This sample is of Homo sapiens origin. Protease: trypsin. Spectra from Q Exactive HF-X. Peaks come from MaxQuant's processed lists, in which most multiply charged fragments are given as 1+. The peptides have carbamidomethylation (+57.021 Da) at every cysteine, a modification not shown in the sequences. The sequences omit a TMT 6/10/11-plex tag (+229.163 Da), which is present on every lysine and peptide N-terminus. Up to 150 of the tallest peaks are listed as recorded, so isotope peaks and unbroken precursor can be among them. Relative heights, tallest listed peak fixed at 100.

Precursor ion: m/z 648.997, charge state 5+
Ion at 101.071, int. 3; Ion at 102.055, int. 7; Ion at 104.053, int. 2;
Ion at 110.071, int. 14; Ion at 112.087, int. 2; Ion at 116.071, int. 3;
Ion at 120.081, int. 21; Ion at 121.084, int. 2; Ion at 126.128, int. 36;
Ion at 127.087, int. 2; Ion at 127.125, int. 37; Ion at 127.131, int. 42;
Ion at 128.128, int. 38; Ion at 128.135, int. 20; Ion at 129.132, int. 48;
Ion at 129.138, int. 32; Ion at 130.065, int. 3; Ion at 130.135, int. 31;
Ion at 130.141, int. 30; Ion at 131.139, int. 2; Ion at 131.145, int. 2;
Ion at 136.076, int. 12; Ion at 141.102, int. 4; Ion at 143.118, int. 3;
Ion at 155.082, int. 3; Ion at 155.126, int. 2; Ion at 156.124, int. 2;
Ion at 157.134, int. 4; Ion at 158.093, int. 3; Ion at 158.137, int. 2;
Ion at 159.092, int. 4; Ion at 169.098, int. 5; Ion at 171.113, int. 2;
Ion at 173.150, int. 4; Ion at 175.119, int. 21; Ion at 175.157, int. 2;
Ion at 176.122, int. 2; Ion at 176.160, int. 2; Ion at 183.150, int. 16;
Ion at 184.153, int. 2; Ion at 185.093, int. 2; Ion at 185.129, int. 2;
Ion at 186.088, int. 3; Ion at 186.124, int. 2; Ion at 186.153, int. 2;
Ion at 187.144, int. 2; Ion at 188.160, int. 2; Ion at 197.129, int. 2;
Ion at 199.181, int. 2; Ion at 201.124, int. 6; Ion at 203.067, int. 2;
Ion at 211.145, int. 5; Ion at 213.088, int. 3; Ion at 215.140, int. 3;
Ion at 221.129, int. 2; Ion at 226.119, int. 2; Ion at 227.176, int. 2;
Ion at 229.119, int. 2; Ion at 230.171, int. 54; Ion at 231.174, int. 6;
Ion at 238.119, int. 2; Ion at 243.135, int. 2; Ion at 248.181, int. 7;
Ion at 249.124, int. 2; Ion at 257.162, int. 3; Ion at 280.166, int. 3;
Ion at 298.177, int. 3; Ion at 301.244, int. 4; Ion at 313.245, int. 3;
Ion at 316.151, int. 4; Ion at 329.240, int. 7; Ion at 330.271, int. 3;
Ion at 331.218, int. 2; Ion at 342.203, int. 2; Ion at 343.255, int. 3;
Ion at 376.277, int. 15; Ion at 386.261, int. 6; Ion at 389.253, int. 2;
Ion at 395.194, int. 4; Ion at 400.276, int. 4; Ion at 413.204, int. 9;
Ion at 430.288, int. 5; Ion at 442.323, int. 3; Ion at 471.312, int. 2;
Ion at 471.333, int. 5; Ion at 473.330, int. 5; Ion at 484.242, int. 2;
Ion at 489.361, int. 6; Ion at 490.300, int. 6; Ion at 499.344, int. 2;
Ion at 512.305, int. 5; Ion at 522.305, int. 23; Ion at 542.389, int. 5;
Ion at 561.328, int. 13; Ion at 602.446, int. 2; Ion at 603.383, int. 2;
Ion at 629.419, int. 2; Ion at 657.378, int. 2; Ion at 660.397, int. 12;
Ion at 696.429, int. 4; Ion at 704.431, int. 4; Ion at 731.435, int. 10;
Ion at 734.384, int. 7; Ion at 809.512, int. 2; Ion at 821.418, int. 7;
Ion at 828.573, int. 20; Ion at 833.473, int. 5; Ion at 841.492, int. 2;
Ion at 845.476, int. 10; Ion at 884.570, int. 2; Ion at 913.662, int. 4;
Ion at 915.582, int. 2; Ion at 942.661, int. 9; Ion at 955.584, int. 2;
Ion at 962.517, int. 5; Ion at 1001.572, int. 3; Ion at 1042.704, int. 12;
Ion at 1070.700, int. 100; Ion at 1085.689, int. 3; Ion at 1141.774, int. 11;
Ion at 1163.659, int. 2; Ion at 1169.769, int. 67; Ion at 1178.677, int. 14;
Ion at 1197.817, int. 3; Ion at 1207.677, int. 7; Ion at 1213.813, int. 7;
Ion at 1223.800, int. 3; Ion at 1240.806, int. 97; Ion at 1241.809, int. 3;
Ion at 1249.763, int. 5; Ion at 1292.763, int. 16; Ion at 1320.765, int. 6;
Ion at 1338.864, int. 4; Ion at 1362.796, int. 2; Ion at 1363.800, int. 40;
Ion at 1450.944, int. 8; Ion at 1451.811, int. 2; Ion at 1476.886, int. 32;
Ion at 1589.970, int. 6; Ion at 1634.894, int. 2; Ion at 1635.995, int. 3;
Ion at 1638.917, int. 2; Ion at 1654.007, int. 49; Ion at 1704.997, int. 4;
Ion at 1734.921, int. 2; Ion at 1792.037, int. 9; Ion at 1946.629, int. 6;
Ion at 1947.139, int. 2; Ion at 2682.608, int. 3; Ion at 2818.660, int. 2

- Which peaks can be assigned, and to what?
  102.055 imm(E), 112.087 imm(R-NH3), 120.081 imm(F), 121.084 imm(F) M+1, 126.128 reporter ion, 127.125 reporter ion, 127.131 reporter ion, 128.128 reporter ion, 128.135 reporter ion, 129.132 reporter ion, 129.138 reporter ion, 130.135 reporter ion, 130.141 reporter ion, 131.139 reporter ion, 131.145 reporter ion, 141.102 internal AP-CO, 143.118 internal VA-CO, 157.134 internal IA-CO, 158.093 y1-NH3, 169.098 internal AP, 171.113 internal VA, 175.119 y1, 176.122 y1 M+1, 183.150 internal PI-CO, 184.153 internal PI-CO M+1, 185.093 internal SP, 185.129 internal IA, 199.181 internal II-CO, 201.124 internal IS, 203.067 internal SD, 211.145 internal PI, 213.088 internal PD, 215.140 internal LE-CO, 221.129 internal TF-CO, 227.176 internal II, 229.119 internal EV, 230.171 cleaved tag, 231.174 cleaved tag M+1, 243.135 internal LE, 249.124 internal TF, 257.162 y2-NH3, 280.166 internal PIS-H2O, 298.177 internal PIS, 301.244 a1, 316.151 internal ISD, 329.240 b1, 342.203 internal LEV, 400.276 b2, 413.204 internal PISD, 471.312 b3, 471.333 b5++, 522.305 y4, 542.389 internal AKL, 629.419 internal AIKS, 657.378 internal KSPD, 734.384 y6, 821.418 y7, 828.573 b4, 1042.704 a6, 1070.700 b6, 1141.774 a7, 1169.769 b7, 1178.677 y8, 1240.806 b8, 1241.809 b8 M+1, 1362.796 y10, 1450.944 b10

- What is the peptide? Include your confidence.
  VAAKLEVAPISDIIAIKSPDTFVR
How sure: 0.99